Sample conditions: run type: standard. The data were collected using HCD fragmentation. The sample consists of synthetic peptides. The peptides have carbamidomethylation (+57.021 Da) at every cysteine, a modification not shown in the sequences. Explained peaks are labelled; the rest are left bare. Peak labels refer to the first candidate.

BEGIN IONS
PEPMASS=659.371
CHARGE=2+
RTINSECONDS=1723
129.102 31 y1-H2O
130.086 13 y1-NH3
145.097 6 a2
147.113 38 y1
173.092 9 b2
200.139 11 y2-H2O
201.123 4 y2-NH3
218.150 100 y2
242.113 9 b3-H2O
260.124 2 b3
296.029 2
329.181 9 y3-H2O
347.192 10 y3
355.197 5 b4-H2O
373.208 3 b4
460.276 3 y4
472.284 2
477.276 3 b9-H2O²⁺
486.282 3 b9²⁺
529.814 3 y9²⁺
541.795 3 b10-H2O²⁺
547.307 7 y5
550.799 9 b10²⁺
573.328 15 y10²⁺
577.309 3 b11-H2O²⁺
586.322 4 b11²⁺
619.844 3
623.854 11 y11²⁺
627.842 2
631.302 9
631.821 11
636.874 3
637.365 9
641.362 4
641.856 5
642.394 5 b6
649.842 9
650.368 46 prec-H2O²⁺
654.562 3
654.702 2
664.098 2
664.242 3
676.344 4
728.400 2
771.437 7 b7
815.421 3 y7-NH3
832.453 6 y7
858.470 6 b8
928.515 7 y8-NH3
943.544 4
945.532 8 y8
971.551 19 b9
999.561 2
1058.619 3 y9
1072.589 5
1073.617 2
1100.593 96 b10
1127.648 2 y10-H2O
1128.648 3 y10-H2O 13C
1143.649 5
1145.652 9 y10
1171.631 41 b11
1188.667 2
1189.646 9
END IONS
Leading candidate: ATSILRESLEAK (confident, 99%)
Bond coverage: 11 of 11